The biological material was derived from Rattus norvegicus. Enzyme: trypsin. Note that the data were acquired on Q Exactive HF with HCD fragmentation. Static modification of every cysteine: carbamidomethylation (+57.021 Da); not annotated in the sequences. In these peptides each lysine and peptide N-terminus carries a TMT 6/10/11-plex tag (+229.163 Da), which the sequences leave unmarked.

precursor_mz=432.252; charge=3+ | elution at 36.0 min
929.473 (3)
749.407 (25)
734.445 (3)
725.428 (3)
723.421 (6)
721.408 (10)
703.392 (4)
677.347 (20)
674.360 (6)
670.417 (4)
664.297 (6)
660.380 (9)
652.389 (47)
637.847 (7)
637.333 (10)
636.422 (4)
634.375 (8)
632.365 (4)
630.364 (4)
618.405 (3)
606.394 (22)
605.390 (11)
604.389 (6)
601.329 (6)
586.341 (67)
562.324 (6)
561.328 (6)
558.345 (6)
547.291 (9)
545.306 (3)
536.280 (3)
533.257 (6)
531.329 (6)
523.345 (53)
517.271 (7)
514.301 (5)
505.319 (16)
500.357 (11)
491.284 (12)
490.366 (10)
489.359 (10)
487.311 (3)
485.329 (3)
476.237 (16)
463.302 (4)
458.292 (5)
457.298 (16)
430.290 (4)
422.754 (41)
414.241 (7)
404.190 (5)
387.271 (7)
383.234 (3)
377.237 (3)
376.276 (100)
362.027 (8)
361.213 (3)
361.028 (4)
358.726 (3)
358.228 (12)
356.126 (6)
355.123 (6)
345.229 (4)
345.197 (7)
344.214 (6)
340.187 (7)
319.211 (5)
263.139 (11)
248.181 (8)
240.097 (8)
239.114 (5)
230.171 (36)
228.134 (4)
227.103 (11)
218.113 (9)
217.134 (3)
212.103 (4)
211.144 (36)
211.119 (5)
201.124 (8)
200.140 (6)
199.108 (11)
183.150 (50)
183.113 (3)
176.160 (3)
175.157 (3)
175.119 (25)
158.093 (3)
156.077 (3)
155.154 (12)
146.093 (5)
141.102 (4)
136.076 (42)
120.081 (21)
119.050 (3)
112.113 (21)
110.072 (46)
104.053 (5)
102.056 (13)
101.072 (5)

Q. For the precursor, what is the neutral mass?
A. The calculation (m/z − 1.00728) × 3 returns 1293.734 Da.

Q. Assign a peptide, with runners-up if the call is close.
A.
  NFADLEK, almost certain

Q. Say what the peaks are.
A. immonium E 102.056; immonium F 120.081; tag ion 230.171; b1 344.214; y1 376.276; y2-H2O 487.311; b2 491.284; y2 505.319; b3 562.324; y3 618.405; b4 677.347

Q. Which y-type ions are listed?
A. y1, y2 and y3.

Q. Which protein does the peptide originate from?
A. Regulatory associated protein of MTOR, complex 1 (Rptor, D3ZDU2), residues 1116 to 1122.